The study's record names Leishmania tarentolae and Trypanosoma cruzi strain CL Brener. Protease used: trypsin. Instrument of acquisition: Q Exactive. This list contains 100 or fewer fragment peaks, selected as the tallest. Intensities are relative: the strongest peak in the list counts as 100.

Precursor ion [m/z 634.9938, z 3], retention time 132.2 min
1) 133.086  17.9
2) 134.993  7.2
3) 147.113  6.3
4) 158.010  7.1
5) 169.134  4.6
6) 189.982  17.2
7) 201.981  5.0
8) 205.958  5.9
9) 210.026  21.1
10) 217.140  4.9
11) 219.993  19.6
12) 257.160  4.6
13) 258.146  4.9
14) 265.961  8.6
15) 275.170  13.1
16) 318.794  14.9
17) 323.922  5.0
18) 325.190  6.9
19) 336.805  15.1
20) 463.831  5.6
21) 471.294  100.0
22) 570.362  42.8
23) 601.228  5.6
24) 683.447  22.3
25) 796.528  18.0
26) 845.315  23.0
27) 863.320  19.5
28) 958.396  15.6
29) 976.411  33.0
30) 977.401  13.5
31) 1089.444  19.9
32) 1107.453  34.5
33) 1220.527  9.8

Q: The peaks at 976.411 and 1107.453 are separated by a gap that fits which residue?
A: The two peaks differ by 131.042; this matches methionine (M), residue mass 131.040.

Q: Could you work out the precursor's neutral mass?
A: From (m/z − 1.00728) × 3 we get 1901.960 Da.

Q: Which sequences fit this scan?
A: ESDMRDELMLIVPVQK
Posterior probability: 99%

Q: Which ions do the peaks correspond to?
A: 147.113 y(1) | 257.160 y(2)-H2O | 258.146 y(2)-NH3 | 275.170 y(2) | 325.190 int(PVQ) | 471.294 y(4) | 570.362 y(5) | 683.447 y(6) | 796.528 y(7) | 845.315 b(7)-H2O | 863.320 b(7) | 958.396 b(8)-H2O | 976.411 b(8) | 1089.444 b(9)-H2O | 1107.453 b(9) | 1220.527 b(10)

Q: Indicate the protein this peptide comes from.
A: Small ribosomal subunit protein uS5 (Tc00.1047053503833.40, Q4DIZ9, Trypanosoma cruzi), residues 80 to 95.

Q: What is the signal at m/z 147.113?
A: The ion at m/z 147.113 is y(1), corresponding to the last residue (K), charge 1+.

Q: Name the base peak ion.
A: The ion y(4) accounts for m/z 471.294: the last 4 residues (PVQK), charge 1+.

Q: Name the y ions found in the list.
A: y1, y2, y4, y5, y6 and y7.